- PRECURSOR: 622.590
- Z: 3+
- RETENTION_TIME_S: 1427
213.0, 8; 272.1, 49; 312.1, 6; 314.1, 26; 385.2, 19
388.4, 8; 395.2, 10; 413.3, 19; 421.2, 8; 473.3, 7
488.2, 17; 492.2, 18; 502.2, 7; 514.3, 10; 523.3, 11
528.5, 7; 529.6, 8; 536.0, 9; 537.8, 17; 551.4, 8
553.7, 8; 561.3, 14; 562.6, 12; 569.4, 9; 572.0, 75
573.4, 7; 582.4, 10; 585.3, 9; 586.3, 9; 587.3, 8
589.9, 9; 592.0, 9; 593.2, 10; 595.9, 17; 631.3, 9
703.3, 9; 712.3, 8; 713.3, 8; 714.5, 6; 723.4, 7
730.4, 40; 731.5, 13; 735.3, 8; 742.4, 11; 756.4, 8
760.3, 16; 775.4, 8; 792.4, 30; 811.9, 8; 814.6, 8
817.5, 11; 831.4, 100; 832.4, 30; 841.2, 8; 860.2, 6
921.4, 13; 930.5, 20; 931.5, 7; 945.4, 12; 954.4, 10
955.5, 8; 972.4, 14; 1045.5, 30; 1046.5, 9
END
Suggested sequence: SREEEEGQEGQDAMS[+27.9949]R
Estimated probability: 85%
Molecular formula: C70H112N24O34S; Bond coverage: 10 of 15; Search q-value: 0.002; Taxon: Mus musculus; Stretches of unproven order: S1-R2, Q11-D12, M14-R16
Peak labels:
ion	m/z
y2-H2O	272.1
y3	421.2
b8++	473.3
y4	492.2
b4	502.2
b9++	537.8
y10++	553.7
b5	631.3
b13++	723.4
y6	735.3
b6-H2O	742.4
b6	760.3
y7-NH3	775.4
y7	792.4
y14++	811.9
b7	817.5
y8	921.4
b8	945.4

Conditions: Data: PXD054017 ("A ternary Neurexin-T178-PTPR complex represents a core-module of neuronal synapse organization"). Organisms in this study: Mus musculus and Rattus norvegicus. The proteins had been digested by trypsin. Fragmentation | CID. Expect fragment mass errors of up to 0.5 m/z.